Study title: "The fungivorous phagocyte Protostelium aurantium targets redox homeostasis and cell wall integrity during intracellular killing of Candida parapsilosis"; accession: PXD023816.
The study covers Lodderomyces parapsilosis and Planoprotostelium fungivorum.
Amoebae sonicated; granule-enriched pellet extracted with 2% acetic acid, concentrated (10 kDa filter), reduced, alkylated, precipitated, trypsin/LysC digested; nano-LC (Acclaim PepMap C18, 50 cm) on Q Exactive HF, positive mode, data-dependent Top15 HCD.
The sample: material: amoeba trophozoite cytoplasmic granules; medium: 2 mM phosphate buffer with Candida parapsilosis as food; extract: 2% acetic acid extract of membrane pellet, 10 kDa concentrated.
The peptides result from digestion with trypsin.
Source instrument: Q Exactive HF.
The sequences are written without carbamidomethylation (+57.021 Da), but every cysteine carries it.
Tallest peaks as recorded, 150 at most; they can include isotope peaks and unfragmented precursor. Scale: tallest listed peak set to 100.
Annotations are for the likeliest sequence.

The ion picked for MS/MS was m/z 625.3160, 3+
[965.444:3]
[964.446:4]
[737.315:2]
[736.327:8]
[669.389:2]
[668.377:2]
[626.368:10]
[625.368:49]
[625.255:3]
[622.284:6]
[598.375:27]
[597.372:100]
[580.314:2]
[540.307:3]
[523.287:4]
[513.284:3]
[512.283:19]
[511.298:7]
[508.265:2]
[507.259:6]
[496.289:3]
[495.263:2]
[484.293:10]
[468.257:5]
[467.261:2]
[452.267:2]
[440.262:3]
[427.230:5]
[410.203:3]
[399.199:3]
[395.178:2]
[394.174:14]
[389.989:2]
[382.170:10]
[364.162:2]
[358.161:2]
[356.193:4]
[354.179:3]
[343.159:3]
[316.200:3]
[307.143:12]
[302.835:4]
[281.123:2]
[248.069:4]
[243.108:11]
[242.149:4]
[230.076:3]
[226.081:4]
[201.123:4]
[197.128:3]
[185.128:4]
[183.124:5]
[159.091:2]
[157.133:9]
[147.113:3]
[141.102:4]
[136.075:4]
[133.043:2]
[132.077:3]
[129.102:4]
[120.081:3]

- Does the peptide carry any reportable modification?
  No.

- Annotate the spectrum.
  y1-H2O = 129.102; imm. C(cam) = 133.043; y1 = 147.113; a2 = 157.133; b2 = 185.128; y2 = 307.143; int. DLN = 343.159; int. LNQ = 356.193; int. IED = 358.161; y3 = 394.174; y3 isotope = 395.178; b4-NH3 = 410.203; b4 = 427.230; y4 = 507.259; y4 isotope = 508.265; b5-NH3 = 523.287; b5 = 540.307; y5 = 622.284; b6 = 668.377; y6 = 736.327; y8 = 964.446; y8 isotope = 965.444

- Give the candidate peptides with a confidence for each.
  ALNQLQIEDLNDLSCK - 0.99

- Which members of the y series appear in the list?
  y1, y2, y3, y4, y5, y6 and y8.

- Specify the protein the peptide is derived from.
  Ice nucleation protein (PROFUN_00189, A0A2P6P0Y4, Planoprotostelium fungivorum), residues 449 to 464.